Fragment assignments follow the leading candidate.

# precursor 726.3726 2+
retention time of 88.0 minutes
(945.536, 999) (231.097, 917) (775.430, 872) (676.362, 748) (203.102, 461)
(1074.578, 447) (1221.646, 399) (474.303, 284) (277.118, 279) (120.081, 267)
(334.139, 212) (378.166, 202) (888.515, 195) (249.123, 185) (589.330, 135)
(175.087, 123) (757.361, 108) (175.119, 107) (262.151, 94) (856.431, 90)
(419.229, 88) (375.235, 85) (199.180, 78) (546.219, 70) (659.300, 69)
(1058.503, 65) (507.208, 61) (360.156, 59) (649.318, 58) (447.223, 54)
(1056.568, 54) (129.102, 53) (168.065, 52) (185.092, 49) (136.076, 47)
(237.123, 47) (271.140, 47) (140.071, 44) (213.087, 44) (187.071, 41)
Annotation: 175.119 is y1, 262.151 is y2, 375.235 is y3, 474.303 is y4, 589.330 is y5, 676.362 is y6, 775.430 is y7, 888.515 is y8, 945.536 is y9, 1074.578 is y10, 1221.646 is y11, 231.097 is b2, 378.166 is b3, 507.208 is b4, 1056.568 is y10-H2O, 213.087 is b2-H2O, 360.156 is b3-H2O, 546.219 is b5-H2O, 659.300 is b6-H2O, 203.102 is a2, 187.071 is int EG, 249.123 is int EF-CO, 277.118 is int EF, 334.139 is int FEG, 447.223 is int FEGL, 120.081 is imm. F
ID: TEFEGLVSDVLSR [99%]
Molecular formula: C63H102N16O23
Calculated mass: 1450.7304 Da
Precursor mass error: +0.2 ppm
Protein: Heat shock protein (A0A0F7SR66)
Residues: 304-316
Measured neutral mass: 1450.731 Da
Stretches of unproven order: T1-E2

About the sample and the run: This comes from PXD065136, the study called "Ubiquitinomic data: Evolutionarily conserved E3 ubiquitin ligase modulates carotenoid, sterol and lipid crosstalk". The sample originates from Phaffia rhodozyma. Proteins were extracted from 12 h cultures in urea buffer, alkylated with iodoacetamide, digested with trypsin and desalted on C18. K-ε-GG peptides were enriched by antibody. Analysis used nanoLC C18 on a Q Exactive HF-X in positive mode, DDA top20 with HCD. Sample conditions: strain: CBS 6938; genotype: wild type; material: cells; time: 12 h culture; extract: K-ε-GG ubiquitin remnant peptide enrichment. The peptides come from proteins digested with trypsin. Instrument = Q Exactive HF-X; fragmentation = HCD.